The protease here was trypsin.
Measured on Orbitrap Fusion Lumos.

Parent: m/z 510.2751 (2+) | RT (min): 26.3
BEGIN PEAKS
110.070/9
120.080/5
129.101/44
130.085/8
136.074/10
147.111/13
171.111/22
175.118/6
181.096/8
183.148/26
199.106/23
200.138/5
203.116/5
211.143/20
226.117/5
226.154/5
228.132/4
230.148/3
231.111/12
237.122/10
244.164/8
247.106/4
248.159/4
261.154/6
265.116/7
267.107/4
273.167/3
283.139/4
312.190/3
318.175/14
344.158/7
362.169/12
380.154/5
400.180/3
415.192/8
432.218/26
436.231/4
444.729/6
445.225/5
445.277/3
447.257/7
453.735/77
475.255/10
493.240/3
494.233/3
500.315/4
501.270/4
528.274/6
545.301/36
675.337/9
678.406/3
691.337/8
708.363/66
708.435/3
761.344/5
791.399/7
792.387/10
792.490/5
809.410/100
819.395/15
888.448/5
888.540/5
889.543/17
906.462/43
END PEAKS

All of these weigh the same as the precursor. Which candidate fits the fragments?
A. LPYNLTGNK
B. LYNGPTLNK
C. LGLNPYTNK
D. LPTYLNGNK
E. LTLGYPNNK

Select D (LPTYLNGNK). Totals of matched b and y ions: 7 for A, 4 for B, 5 for C, 12 for D and 4 for E.

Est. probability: 0.99
Assigned peaks: {"y1": 147.111, "y2": 261.154, "y3": 318.175, "y4": 432.218, "y5": 545.301, "y6": 708.363, "y7": 809.410, "y8": 906.462, "y8 2+": 453.735, "b2": 211.143, "b3": 312.190, "b4": 475.255, "y1-H2O": 129.101, "y1-NH3": 130.085, "y4-NH3": 415.192, "y5-NH3": 528.274, "y6-NH3": 691.337, "y7-H2O": 791.399, "y7-NH3": 792.387, "y8-H2O": 888.448, "y8-H2O 2+": 444.729, "y8-NH3 2+": 445.225, "a2": 183.148, "a4": 447.257, "precursor-H2O 2+": 501.270, "int. PT-CO": 171.111, "int. PT-H2O": 181.096, "int. PT": 199.106, "int. LN-CO": 200.138, "int. LN": 228.132, "int. TY-CO": 237.122, "int. TY-H2O": 247.106, "int. TY": 265.116, "int. PTY-H2O": 344.158, "int. PTY": 362.169, "Y immonium": 136.074}